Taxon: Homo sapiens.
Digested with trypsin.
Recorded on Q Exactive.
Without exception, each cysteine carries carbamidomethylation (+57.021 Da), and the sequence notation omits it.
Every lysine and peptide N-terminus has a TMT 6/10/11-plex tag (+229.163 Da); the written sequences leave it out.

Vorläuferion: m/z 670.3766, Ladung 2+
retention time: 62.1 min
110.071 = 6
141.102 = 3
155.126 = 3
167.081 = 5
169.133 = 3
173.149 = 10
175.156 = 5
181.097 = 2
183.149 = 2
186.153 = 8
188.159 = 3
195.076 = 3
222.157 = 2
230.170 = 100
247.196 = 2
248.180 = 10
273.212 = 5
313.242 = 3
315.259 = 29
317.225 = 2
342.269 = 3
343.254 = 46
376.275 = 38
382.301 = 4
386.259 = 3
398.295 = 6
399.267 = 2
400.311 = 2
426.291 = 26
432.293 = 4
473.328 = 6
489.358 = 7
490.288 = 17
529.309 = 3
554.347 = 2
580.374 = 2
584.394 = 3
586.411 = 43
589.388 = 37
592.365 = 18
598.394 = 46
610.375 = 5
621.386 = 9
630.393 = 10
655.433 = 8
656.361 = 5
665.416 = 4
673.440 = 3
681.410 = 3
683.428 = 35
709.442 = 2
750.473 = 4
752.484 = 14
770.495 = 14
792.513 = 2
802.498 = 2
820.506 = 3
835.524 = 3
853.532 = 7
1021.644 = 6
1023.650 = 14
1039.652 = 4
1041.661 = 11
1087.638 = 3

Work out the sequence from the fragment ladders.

The precursor appears at m/z 670.3766 with charge 2+; its neutral mass is 1338.739 Da.

In the y series, reading runs from the C-terminus and begins at water plus a proton (19.018):
y1 376.275: +357.257 = K(+229.16)
y2 489.358: +113.083 = L/I
y3 586.411: +97.053 = P
Delta (MH+ - last y): 753.33 = a gap of unknown composition

b ions in order from the N-terminus, measured from a proton (1.007):
b1 343.254: +342.247 = L/I with the terminal +229.16
b2 490.288: +147.034 = M(+15.99)

From b 490.288, y 586.411 and the neutral mass: 264.05 = a gap of unknown composition

From these steps alone: LM(+15.99)[264.05 Da]PLK. L = Leu or Ile.

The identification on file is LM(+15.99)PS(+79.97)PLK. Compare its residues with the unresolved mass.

PS(+79.97) weighs 264.051, for the gap of 264.05.
Peptide mass: 1338.739 Da (calculated).

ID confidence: confident, 99%
Annotation: 230.170 intact tag, 315.259 a1, 343.254 b1, 376.275 y1, 426.291 b2-CH4SO, 489.358 y2, 490.288 b2, 586.411 y3, 621.386 precursor-H3PO4++, 655.433 y4-H3PO4, 656.361 b4-H3PO4, 752.484 y5-H3PO4